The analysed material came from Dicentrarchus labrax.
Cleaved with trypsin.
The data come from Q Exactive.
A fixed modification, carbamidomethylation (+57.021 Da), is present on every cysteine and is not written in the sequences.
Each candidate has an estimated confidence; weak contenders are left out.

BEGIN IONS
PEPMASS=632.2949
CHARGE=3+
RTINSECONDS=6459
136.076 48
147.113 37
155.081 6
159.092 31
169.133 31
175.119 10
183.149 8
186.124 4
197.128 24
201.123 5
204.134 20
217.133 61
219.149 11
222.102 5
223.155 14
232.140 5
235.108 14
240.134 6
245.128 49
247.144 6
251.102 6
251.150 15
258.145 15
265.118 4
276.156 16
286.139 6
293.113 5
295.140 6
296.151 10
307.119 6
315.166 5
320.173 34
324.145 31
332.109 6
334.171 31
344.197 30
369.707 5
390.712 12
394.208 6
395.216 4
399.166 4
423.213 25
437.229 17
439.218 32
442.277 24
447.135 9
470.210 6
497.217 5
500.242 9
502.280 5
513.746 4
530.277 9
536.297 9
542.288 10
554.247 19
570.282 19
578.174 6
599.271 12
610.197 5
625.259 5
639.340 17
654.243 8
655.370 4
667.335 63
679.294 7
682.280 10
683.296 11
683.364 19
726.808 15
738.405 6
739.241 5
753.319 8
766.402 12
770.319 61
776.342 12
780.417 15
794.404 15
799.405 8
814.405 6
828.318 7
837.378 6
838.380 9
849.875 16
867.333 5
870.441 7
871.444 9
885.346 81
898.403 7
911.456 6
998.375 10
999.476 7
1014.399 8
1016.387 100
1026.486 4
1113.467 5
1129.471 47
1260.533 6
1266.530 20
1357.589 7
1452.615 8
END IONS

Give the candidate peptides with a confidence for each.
{"VPFVWHIMN(+0.98)SEDYEK": "99%"}

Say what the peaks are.
imm(Y) = 136.08 | y1 = 147.11 | imm(W) = 159.09 | a2 = 169.13 | b2 = 197.13 | int PF-CO = 217.13 | int FV-CO = 219.15 | int HI-CO = 223.16 | int PF = 245.13 | int FV = 247.14 | int HI = 251.15 | y2-H2O = 258.15 | int YE-CO = 265.12 | y2 = 276.16 | int YE = 293.11 | int WH-CO = 296.15 | int WH = 324.15 | int N(+0.98)SE = 332.11 | b3 = 344.20 | int VWH = 423.21 | int WHI = 437.23 | y3 = 439.22 | int N(+0.98)SED = 447.14 | int HIMN(+0.98) = 497.22 | int PFVW = 530.28 | int VWHI = 536.30 | y4 = 554.25 | int FVWH = 570.28 | y14+++ = 599.27 | y10-NH3++ = 625.26 | int PFVWH = 667.34 | y11++ = 726.81 | a6 = 738.41 | b6 = 766.40 | y6 = 770.32 | y12++ = 776.34 | int PFVWHI = 780.42 | y13++ = 849.88 | y7-H2O = 867.33 | y7 = 885.35 | y14++ = 898.40 | y8-H2O = 998.38 | y8 = 1016.39 | y9 = 1129.47 | y10 = 1266.53 | y11 = 1452.62